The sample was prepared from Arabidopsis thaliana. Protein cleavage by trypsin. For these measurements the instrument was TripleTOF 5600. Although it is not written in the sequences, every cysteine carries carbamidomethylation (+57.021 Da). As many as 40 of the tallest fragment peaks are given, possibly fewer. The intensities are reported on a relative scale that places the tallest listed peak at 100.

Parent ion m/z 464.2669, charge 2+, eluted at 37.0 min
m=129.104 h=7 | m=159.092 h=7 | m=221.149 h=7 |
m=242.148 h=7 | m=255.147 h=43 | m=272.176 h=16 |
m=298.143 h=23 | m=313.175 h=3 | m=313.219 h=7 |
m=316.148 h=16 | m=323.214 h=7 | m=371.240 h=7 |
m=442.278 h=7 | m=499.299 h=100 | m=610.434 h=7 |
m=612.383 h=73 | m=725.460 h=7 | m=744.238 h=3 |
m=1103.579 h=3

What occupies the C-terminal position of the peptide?
Arginine, R.

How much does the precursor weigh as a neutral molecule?
926.519 Da, found by subtracting 1.00728 from the m/z and multiplying the difference by 2.

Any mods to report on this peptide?
The answer is no.

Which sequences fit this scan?
DSIIGAVPR
Estimated confidence: very high

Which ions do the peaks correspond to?
m/z 499.299: y5
m/z 612.383: y6
m/z 255.147: y2-NH3
m/z 298.143: b3-H2O
m/z 316.148: b3
m/z 242.148: IGA internal
m/z 371.240: y3
m/z 442.278: y4

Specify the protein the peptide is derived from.
Thioredoxin M4, chloroplastic (At3g15360, Q9SEU6), residues 172 to 180; it is shared, with other genes numbering 1.

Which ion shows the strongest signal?
At m/z 499.299: y5, corresponding to the last 5 residues (GAVPR), charge 1+.

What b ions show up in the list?
b3.